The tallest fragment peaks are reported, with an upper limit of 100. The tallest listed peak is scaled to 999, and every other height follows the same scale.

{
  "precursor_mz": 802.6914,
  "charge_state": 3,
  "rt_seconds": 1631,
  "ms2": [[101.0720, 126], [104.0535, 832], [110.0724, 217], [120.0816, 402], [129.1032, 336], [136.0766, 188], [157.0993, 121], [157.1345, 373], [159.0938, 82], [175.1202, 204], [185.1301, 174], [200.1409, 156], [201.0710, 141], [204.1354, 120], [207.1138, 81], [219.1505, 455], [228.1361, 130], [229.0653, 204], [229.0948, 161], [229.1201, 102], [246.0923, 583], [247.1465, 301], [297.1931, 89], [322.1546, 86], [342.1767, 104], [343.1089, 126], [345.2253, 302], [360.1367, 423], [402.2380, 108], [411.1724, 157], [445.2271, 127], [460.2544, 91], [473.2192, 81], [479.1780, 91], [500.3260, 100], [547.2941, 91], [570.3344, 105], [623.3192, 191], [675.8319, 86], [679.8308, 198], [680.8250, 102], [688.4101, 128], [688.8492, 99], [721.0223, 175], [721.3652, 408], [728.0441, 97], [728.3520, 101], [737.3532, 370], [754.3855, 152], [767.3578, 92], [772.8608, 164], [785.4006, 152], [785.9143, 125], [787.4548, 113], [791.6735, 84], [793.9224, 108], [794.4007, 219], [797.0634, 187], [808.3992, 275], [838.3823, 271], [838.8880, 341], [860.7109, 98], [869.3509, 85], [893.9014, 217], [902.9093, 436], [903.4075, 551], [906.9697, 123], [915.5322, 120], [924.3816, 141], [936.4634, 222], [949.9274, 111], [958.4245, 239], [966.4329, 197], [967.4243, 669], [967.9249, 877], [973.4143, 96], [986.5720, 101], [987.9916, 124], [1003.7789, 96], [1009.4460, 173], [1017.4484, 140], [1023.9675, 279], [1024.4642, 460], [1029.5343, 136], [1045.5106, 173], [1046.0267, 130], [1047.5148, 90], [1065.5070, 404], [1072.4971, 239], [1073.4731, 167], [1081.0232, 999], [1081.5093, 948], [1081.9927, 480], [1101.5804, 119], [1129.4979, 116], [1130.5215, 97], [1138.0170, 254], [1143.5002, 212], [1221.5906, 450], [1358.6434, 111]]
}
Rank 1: MNNLEEMADHGVEQANYDAVR, probability 99%
Mods: none; Chemical formula: C98H152N30O37S2; Calculated monoisotopic mass: 2405.0376 Da; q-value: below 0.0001; Source protein: Transcriptional regulator Spx (DEACI_0914, A0A8S0WEM1); Residues: 1-21; Protein's organism: Acididesulfobacillus acetoxydans
Matched peaks: 967.9249 [y17++ M+1]; 104.0535 [imm(M)]; 967.4243 [y17++]; 246.0923 [b2+]; 903.4075 [y16++ M+1]; 1024.4642 [y18++ M+1]; 1221.5906 [y11+]; 902.9093 [y16++]; 360.1367 [b3+]; 1065.5070 [y9+]; 737.3532 [y6+]; 838.8880 [y15++ M+1]; 345.2253 [y3+]; 1023.9675 [y18++]; 808.3992 [y7+]; 838.3823 [y15++]; 1138.0170 [y20++]; 958.4245 [y17-H2O++]; 936.4634 [y8+]; 110.0724 [imm(H)]; 893.9014 [y16-H2O++]; 229.0653 [b2-NH3+]; 175.1202 [y1+]; 679.8308 [y12++]; 623.3192 [y5+]; 136.0766 [imm(Y)]; 772.8608 [y14++]; 445.2271 [a4+]; 343.1089 [b3-NH3+]; 101.0720 [imm(Q)]; 1129.4979 [y20-NH3++]; 1358.6434 [y12+]; 342.1767 [int. NNL]; 460.2544 [y4+]; 473.2192 [b4+]

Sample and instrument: The material is from Acididesulfobacillus acetoxydans. Sample details: strain: DSM 29876; material: cells; medium: anoxic basal medium with glycerol and yeast extract; time: mid-exponential phase; treatment: sulfate as electron acceptor (20 mM sulfate). The digesting enzyme was trypsin. Run on Orbitrap Exploris 480, fragmented with HCD.